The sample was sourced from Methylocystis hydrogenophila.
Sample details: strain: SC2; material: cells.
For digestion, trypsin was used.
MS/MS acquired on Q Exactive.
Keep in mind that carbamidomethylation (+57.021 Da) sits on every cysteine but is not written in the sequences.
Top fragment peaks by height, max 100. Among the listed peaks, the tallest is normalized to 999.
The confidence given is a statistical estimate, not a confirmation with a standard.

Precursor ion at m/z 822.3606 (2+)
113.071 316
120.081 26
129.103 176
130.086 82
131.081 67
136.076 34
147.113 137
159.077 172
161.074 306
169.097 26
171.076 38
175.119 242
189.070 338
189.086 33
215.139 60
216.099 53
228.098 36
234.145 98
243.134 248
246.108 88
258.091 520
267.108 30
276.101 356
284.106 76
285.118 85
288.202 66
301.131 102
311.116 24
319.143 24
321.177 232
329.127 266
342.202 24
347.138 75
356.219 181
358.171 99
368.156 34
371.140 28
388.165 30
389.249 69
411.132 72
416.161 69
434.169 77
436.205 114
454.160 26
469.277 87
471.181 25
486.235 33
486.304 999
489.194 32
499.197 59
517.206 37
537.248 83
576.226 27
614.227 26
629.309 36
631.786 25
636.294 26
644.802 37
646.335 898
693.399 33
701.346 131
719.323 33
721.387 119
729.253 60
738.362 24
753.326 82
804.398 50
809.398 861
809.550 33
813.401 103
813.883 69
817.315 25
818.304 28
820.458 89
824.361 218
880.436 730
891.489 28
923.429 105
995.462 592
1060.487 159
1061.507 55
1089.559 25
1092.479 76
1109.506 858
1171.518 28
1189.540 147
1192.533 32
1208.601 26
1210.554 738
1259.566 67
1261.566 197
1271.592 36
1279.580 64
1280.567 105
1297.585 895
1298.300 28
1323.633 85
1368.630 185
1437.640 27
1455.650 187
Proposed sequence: GMSASTNDAYCPTLR - 99%
Modifications: only the fixed ones
Formula: C66H106N20O25S2
Calculated monoisotopic mass: 1642.7079 Da
Explained intensity: 69%
Cleavages seen: 13 of 14
Protein match: Formylmethanofuran--tetrahydromethanopterin formyltransferase (fhcD, A0ABX6ELI2)
Residues: 217-231
Precursor neutral mass: 1642.707 Da
Residues whose order the peaks leave open: G1-M2
Ions assigned: 486.304 -> y4 | 646.335 -> y5 | 1297.585 -> y11 | 809.398 -> y6 | 1109.506 -> y9 | 1210.554 -> y10 | 880.436 -> y7 | 995.462 -> y8 | 258.091 -> b3-H2O | 276.101 -> b3 | 189.070 -> b2 | 161.074 -> a2 | 329.127 -> b4-H2O | 175.119 -> y1 | 1455.650 -> y13 | 1368.630 -> y12 | 159.077 -> internal SA | 1280.567 -> y11-NH3 | 246.108 -> internal SAS | 469.277 -> y4-NH3 | 434.169 -> b5 | 1092.479 -> y9-NH3 | 347.138 -> b4 | 389.249 -> y3 | 416.161 -> b5-H2O | 131.081 -> internal SA-CO | 288.202 -> y2 | 1279.580 -> y11-H2O | 215.139 -> internal TL | 216.099 -> internal TN | 171.076 -> internal ST-H2O | 517.206 -> b6-H2O | 629.309 -> y5-NH3 | 228.098 -> internal SAS-H2O | 136.076 -> Imm-Y | 189.086 -> internal ST | 719.323 -> y13-H2O++ | 1192.533 -> y10-H2O | 818.304 -> b9-NH3 | 1437.640 -> y13-H2O | 817.315 -> b9-H2O | 319.143 -> a4
Probably mixed in: LELVEHVASETDSSK (2+, m/z 822.41): 147.113 -> y1 | 234.145 -> y2 | 243.134 -> b2 | 321.177 -> y3 | 356.219 -> b3 | 436.205 -> y4 | 537.248 -> y5 | 721.387 -> b6 | 753.326 -> y7 | 820.458 -> b7 | 824.361 -> y8 | 891.489 -> b8 | 923.429 -> y9 | 1060.487 -> y10 | 1189.540 -> y11